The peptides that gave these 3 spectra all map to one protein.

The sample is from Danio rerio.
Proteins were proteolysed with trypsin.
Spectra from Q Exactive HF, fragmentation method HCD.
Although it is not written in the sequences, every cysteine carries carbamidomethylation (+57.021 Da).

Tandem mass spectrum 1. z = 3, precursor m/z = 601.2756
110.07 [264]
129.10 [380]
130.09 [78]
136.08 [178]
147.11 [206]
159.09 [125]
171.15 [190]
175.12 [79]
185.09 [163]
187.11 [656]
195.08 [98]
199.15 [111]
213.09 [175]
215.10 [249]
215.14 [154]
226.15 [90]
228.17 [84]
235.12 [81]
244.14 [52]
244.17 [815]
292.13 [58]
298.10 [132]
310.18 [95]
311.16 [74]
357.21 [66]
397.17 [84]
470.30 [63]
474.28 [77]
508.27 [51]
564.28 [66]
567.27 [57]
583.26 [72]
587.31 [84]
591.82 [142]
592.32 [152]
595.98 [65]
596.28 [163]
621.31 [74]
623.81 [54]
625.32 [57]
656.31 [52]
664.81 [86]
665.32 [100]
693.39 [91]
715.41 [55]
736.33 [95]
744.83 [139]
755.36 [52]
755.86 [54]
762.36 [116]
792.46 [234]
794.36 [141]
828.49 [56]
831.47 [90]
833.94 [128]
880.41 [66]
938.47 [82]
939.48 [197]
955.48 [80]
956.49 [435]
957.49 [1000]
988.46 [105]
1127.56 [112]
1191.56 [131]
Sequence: DVVCHPTAWDM[Oxidation]GNRK - 99%
Fragment annotation: {"y(1)+": 147.11, "y(4)+": 474.28, "y(5)+": 621.31, "y(5)++": 311.16, "y(10)+": 1191.56, "y(10)++": 596.28, "y(11)++": 664.81, "y(12)++": 744.83, "y(13)++": 794.36, "b(2)+": 215.10, "b(8)+": 880.41, "y(1)-H2O+": 129.10, "y(1)-NH3+": 130.09, "y(10)-CH4SO+": 1127.56, "y(10)-CH4SO++": 564.28, "y(13)-CH4SO++": 762.36, "a(2)+": 187.11, "VCH internal": 397.17, "immonium H": 110.07, "immonium W": 159.09, "y(11)++ isotope": 665.32}

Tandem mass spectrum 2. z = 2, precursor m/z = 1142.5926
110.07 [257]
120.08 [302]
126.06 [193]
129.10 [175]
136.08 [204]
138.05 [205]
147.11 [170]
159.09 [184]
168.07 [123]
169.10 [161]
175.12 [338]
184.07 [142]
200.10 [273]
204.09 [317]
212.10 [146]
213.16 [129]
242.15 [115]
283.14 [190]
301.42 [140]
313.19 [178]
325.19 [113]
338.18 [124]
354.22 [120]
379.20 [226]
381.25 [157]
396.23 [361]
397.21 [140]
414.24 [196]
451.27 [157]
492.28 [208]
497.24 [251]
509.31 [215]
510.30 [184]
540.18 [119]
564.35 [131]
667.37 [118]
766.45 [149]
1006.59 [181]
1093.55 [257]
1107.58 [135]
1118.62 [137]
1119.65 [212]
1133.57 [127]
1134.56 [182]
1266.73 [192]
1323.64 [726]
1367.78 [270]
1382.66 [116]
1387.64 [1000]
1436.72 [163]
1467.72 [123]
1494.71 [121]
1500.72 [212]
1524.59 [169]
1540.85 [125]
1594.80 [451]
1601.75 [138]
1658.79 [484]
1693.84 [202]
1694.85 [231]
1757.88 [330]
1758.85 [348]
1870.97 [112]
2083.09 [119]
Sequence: QALTIVGTLPFTYM[Oxidation]LEEWR - 99%
Fragment annotation: {"y(1)+": 175.12, "y(10)+": 1387.64, "y(11)+": 1500.72, "y(13)+": 1658.79, "y(14)+": 1757.88, "y(15)+": 1870.97, "b(2)+": 200.10, "b(3)+": 313.19, "b(4)+": 414.24, "y(10)-CH4SO+": 1323.64, "y(11)-CH4SO+": 1436.72, "y(13)-CH4SO+": 1594.80, "b(4)-H2O+": 396.23, "b(4)-NH3+": 397.21, "b(5)-H2O+": 509.31, "b(5)-NH3+": 510.30, "b(8)-H2O+": 766.45, "immonium F": 120.08, "immonium Y": 136.08, "immonium W": 159.09}

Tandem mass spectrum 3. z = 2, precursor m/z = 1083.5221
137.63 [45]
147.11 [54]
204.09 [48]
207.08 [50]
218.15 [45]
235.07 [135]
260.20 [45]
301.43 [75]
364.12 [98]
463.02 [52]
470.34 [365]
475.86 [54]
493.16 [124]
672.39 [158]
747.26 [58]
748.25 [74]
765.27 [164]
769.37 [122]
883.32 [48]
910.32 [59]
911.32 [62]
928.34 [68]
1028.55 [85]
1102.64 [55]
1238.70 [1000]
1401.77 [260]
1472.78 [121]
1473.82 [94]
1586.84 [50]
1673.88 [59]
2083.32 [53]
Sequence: M[Oxidation]SEESNAYPIDQISDPIIK - 99%
Fragment annotation: {"y(1)+": 147.11, "y(2)+": 260.20, "y(4)+": 470.34, "y(6)+": 672.39, "y(9)+": 1028.55, "y(11)+": 1238.70, "y(12)+": 1401.77, "y(13)+": 1472.78, "y(14)+": 1586.84, "y(15)+": 1673.88, "b(2)+": 235.07, "b(3)+": 364.12, "b(4)+": 493.16, "b(7)+": 765.27, "b(8)+": 928.34, "b(7)-H2O+": 747.26, "b(7)-NH3+": 748.25, "b(8)-H2O+": 910.32, "b(8)-NH3+": 911.32, "a(2)+": 207.08}

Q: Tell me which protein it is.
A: Angiotensin-converting enzyme (ace2, E7F9E5).

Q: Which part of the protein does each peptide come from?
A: MSEESNAYPIDQISDPIIK (75-93), DVVCHPTAWDMGNRK (339-353), QALTIVGTLPFTYMLEEWR (441-459).

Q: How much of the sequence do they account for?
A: Sequence coverage is 6% (53 of 818 residues).